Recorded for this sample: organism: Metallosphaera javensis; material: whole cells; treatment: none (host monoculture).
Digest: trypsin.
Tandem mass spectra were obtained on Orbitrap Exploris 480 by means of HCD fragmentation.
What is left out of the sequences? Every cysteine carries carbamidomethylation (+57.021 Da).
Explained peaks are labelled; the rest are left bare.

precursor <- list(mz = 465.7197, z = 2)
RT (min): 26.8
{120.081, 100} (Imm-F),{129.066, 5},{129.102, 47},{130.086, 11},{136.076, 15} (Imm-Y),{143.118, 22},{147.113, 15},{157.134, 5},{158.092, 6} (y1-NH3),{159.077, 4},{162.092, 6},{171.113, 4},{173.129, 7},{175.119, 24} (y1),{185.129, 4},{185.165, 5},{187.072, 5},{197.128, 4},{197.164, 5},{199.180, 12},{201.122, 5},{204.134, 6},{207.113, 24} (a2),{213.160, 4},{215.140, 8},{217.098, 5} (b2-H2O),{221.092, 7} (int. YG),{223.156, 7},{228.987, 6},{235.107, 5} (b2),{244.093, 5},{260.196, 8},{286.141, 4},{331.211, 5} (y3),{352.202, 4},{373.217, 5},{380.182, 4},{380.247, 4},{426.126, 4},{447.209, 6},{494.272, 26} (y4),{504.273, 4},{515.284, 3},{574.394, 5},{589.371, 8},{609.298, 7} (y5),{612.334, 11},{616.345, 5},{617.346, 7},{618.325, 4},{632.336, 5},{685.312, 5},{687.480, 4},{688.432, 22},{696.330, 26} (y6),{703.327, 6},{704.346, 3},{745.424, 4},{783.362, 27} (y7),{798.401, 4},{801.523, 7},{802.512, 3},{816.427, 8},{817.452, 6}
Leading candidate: FSSDYGVR
Probability correct: 99%
Alternatives: none
Elemental formula: C41H59N11O14; Calculated monoisotopic mass: 929.4243 Da; Intensity explained: 43%; Bond coverage: 6 of 7; Precursor neutral mass: 929.425 Da